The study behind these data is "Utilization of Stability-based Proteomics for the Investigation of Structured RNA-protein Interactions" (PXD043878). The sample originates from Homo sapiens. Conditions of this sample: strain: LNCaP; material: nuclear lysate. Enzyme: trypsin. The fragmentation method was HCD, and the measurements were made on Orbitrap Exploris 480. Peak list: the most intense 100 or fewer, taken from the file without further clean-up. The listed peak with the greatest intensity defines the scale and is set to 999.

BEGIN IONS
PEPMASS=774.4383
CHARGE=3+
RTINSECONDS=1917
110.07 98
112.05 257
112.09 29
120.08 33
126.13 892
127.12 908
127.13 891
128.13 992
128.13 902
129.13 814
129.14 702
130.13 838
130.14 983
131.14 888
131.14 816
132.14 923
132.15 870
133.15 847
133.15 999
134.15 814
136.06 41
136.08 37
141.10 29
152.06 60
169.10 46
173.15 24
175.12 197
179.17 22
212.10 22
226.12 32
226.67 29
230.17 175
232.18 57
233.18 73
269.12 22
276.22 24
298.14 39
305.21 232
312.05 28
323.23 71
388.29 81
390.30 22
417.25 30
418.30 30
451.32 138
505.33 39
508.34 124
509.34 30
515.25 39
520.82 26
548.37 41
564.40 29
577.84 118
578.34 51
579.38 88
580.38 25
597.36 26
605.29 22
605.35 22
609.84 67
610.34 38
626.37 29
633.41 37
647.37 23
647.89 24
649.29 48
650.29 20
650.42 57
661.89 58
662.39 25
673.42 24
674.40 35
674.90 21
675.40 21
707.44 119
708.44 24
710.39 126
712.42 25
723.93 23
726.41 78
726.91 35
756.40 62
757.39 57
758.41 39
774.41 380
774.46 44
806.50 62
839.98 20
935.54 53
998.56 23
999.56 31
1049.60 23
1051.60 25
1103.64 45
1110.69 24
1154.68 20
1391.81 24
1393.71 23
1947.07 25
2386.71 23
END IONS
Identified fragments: y1 +K(+304.21) = 451.32 | y2 +G = 508.34 | y3 +A = 579.38 | y4 +A = 650.42 | y5 +G = 707.44 | y6 +V = 806.50 | y7 +E = 935.54 | y9 +PA = 1103.64 | b5^2 = 609.84 | b8^2 +PAE = 758.41 | b5-64 = 1154.68 | internal-PAE = 298.14 | imm. Y = 136.08 | tag ion = 305.21 | tag reporter = 126.13 | tag reporter = 127.12 | tag reporter = 127.13 | tag reporter = 128.13 | tag reporter = 128.13 | tag reporter = 129.13 | tag reporter = 129.14 | tag reporter = 130.13 | tag reporter = 130.14 | tag reporter = 131.14 | tag reporter = 131.14 | tag reporter = 132.14 | tag reporter = 132.15 | tag reporter = 133.15 | tag reporter = 133.15 | tag reporter = 134.15 | y2 iso1 = 509.34 | y3 iso1 = 580.38 | b5^2 iso1 = 610.34 | y5 iso1 = 708.44
Suggested sequence: (+304.21)-M(+15.99)K(+304.21)GYNPAEVGAAGK(+304.21)
ID confidence: 99%
Mods: a TMTpro tag on the N-terminus, oxidation on M1, a TMTpro tag on K2 and a TMTpro tag on K14; Chemical formula: C84[13C]21H172N20[15N]6O29S; Theoretical neutral mass: 2320.3031 Da; Precursor mass error: -4.3 ppm; Matched intensity: 82%; Bonds covered: 8 of 13; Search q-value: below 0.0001; Protein match: Translation initiation factor eIF2B subunit epsilon (EIF2B5, Q13144); Location: 480-493; Observed mass: 2320.293 Da